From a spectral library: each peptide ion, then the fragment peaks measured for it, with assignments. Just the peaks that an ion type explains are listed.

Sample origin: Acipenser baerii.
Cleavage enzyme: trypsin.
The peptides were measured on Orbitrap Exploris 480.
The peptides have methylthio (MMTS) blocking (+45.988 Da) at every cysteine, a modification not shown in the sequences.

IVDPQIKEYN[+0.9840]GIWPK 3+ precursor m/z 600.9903
101.071	351	imm Q
136.073	201	imm Y
147.111	325	y1
159.093	741	imm W
244.165	873	y2
310.170	184	b3-H2O
339.203	133	internal-PQI
430.245	211	y3
715.379	183	y6
878.437	169	y7
1007.491	230	y8
1135.574	385	y9
1248.659	273	y10
1359.701	110	y11-NH3
1473.775	999	y12
1588.803	232	y13
Confidence: 0.95